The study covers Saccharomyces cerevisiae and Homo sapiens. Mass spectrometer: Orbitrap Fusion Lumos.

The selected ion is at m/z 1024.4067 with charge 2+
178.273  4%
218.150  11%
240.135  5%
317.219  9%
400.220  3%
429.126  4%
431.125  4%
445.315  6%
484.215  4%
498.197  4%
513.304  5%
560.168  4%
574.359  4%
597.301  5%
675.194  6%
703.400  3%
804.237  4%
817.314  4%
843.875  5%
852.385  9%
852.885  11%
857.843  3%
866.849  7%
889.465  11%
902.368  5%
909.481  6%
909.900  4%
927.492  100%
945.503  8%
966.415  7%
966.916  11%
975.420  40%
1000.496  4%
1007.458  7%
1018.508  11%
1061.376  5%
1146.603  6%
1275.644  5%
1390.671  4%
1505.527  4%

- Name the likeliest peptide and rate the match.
  MDS[Phospho]DEDEKEGEEEKVAK
Posterior probability: 0.99

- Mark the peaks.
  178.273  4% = n/a
218.150  11% = y2
240.135  5% = n/a
317.219  9% = y3
400.220  3% = n/a
429.126  4% = n/a
431.125  4% = b4-H3PO4
445.315  6% = y4
484.215  4% = n/a
498.197  4% = n/a
513.304  5% = n/a
560.168  4% = b5-H3PO4
574.359  4% = y5
597.301  5% = n/a
675.194  6% = b6-H3PO4
703.400  3% = y6
804.237  4% = b7-H3PO4
817.314  4% = b14-H3PO4^2
843.875  5% = n/a
852.385  9% = y15-H3PO4^2
852.885  11% = y15-H3PO4^2 13C
857.843  3% = n/a
866.849  7% = b15-H3PO4^2
889.465  11% = y8
902.368  5% = b16-H3PO4^2
909.481  6% = n/a
909.900  4% = y16-H3PO4^2
927.492  100% = n/a
945.503  8% = n/a
966.415  7% = n/a
966.916  11% = n/a
975.420  40% = precursor-H3PO4^2
1000.496  4% = y9-H2O
1007.458  7% = n/a
1018.508  11% = y9
1061.376  5% = b9-H3PO4
1146.603  6% = y10
1275.644  5% = y11
1390.671  4% = y12
1505.527  4% = b13-H3PO4

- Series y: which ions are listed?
  y2, y3, y4, y5, y6, y8, y9, y10, y11 and y12.